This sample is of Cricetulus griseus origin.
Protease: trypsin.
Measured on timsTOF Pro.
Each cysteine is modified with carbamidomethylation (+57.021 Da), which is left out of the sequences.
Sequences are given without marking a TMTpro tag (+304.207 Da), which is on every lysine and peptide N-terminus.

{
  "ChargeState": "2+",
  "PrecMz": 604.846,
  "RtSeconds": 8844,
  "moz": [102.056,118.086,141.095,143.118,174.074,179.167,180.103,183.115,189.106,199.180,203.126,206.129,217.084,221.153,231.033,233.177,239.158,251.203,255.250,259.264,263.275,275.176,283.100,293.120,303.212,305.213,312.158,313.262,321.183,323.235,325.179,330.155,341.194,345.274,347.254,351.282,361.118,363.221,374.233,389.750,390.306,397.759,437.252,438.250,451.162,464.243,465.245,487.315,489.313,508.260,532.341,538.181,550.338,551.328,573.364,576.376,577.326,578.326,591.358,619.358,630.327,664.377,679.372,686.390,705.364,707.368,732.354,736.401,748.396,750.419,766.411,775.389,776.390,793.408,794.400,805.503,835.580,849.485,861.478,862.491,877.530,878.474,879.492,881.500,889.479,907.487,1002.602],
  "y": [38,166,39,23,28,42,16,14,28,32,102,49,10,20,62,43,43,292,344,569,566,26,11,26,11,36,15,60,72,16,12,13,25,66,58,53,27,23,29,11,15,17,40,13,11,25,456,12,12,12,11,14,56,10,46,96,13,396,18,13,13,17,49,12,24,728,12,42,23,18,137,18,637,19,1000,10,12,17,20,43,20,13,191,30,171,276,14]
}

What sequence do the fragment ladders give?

The 2+ precursor ion, m/z 604.846, has neutral mass 1207.677 Da.

The b series goes from the N-terminus, and its starting value is a proton (1.007):
b1 465.245: +464.238 = C(+57.02) with the terminal +304.21
b2 578.326: +113.081 = L/I
b3 707.368: +129.042 = E
b4 794.400: +87.032 = S
b5 907.487: +113.087 = L/I
The last b ion falls 283.19 short of MH+ minus water, which corresponds to a gap of unknown composition

The steps fix CLESL(283.19 Da), where a mass stands for residues that they leave open. L is written for L/I.

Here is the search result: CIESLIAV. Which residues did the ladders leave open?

IAV weighs 283.190, for the gap of 283.19.
Whole peptide: calculated 1207.681 Da, measured 1207.677.

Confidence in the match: 95%
Peak assignments: 102.06 (immonium E), 118.09 (y1), 305.21 (tag ion), 437.25 (a1), 465.25 (b1), 550.34 (a2), 578.33 (b2), 679.37 (a3), 707.37 (b3), 766.41 (a4), 776.39 (b4-H2O), 794.40 (b4), 879.49 (a5), 889.48 (b5-H2O), 907.49 (b5)